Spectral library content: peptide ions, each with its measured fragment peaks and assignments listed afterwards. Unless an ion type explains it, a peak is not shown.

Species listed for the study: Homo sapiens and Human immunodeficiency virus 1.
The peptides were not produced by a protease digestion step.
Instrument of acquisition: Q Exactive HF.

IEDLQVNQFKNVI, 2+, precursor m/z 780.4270
120.081 466 Imm-F
132.102 111 y1
215.139 531 a2
231.170 133 y2
243.134 550 b2
342.176 92 internal QVN
357.176 220 internal DLQ
358.160 999 b3
390.178 92 internal NQF
443.250 189 a4
471.245 67 b4
473.308 164 y4
486.219 138 internal EDLQ
599.303 304 b5
620.377 117 y5
665.341 140 b11++
698.370 168 b6
862.477 266 y7
961.544 290 y8
1087.542 155 b9
1329.672 167 b11
Match probability: 0.99

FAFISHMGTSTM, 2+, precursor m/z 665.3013
104.053 134 Imm-M
110.071 91 Imm-H
120.081 999 Imm-F
150.059 253 y1
189.087 53 internal TS
191.118 432 a2
219.113 412 b2
225.098 34 internal SH
251.107 189 y2
356.139 39 internal SHM
366.181 157 b3
627.248 34 y6
764.307 64 y7
834.397 58 b7
851.340 170 y8
891.419 36 b8
964.423 100 y9
974.455 45 b9-H2O
992.468 50 b9
1061.488 50 b10-H2O
1111.492 157 y10
1182.527 36 y11
Match probability: 0.99

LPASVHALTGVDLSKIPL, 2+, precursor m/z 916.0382
169.097 35 internal PA
183.149 29 a2
201.123 36 internal LS
211.144 29 b2
216.134 213 internal SK
229.155 429 y2
329.218 36 internal LSK
342.239 68 y3
442.303 31 internal LSKI
450.271 45 b5-H2O
468.282 51 b5
605.341 79 b6
676.377 98 b7
789.462 101 b8
872.500 32 b9-H2O
890.510 78 b9
947.530 36 b10
1046.600 146 b11
1161.626 363 b12
1246.716 36 a13
1274.712 364 b13
1343.733 152 b14-H2O
1361.743 335 b14
1471.831 71 b15-H2O
1489.839 382 b15
1574.926 139 a16
1584.914 519 b16-H2O
1602.924 999 b16
1699.977 47 b17
1831.077 107 prec
Match probability: 0.99

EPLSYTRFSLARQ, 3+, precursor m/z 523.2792
120.081 320 Imm-F
136.076 122 Imm-Y
147.077 32 y1
173.129 115 internal LS-CO
183.113 37 internal LS-H2O
183.150 75 internal PL-CO
201.124 96 internal LS
209.093 106 b2-H2O
211.145 55 internal PL
374.215 34 y3
487.299 34 y4
574.332 43 y5
721.401 41 y6
877.501 38 y7
978.549 291 y8
1124.584 36 y9-NH3
1141.613 479 y9
1210.627 70 y10-H2O
1228.646 999 y10
1323.720 48 y11-H2O
1341.729 456 y11
Match probability: 0.99

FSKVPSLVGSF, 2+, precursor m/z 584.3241
84.081 369 Imm-K-NH3
86.096 999 Imm-L/I
120.081 917 Imm-F
145.061 75 internal GS
166.086 829 y1
173.129 44 internal SL-CO
201.124 54 internal SL
207.113 201 a2
216.134 68 internal SK
235.108 165 b2
253.119 341 y2
292.129 181 y3-H2O
298.176 75 internal PSL
310.140 110 y3
363.203 91 b3
391.198 63 y4-H2O
397.245 111 internal VPSL
409.208 53 y4
444.260 92 b4-H2O
462.271 241 b4
559.324 44 b5
688.366 50 y7-H2O
706.377 110 y7
731.446 83 a7
741.430 76 b7-H2O
759.440 340 b7
830.513 48 a8
840.498 51 b8-H2O
858.510 123 b8
915.533 83 b9
Match probability: 0.99